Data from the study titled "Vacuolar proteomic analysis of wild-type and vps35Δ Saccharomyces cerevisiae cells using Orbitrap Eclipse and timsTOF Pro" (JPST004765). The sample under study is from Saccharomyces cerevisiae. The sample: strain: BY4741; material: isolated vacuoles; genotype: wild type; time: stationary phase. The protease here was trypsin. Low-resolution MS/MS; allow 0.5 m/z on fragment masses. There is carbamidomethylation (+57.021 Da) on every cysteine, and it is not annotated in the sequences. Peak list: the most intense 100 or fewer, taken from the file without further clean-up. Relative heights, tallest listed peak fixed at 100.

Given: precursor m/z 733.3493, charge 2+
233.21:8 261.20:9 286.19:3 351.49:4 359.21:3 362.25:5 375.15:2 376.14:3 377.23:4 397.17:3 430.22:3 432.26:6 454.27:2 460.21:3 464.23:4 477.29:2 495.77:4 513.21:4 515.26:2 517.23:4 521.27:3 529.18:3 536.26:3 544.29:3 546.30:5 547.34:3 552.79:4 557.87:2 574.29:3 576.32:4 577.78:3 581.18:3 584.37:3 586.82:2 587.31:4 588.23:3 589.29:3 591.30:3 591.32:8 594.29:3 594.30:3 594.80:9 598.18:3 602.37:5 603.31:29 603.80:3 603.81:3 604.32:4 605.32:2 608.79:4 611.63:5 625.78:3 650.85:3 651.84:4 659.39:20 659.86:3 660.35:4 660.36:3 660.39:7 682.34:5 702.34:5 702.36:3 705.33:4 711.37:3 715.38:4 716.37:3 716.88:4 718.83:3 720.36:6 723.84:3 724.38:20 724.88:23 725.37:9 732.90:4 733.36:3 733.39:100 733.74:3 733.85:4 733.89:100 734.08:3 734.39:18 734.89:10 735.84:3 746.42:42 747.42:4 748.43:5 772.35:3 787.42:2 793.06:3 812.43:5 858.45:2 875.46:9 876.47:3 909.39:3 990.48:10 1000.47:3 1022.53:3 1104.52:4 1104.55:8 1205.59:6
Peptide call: FLTNDESGGLREQ
Posterior probability: 99%
Precursor mass error: -0.3 ppm
Share of listed intensity explained: 31%
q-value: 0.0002
From protein: Putative oligopeptide transporter YGL114W (YGL114W, P53134)
Protein positions: 116-128
Taxon: Saccharomyces cerevisiae
Neutral mass: 1464.684 Da
Cleavage: one end was not made by the enzyme
Order not fixed by the main ion series: G9-L10, R11-Q13
What each peak is:
m/z 746.42: y7
m/z 603.31: y11++
m/z 659.39: y6
m/z 724.38: precursor-H2O++
m/z 990.48: y9
m/z 875.46: y8
m/z 261.20: b2
m/z 233.21: a2
m/z 1104.55: y10
m/z 591.32: b5
m/z 432.26: y3
m/z 1205.59: y11
m/z 720.36: b6
m/z 602.37: y5
m/z 362.25: b3
m/z 702.34: b6-H2O
m/z 552.79: y10++
m/z 495.77: y9++
m/z 747.42: y7 isotope
m/z 584.37: y5-H2O
m/z 876.47: y8 isotope
m/z 574.29: b5-NH3
m/z 659.86: y12++
m/z 858.45: y8-NH3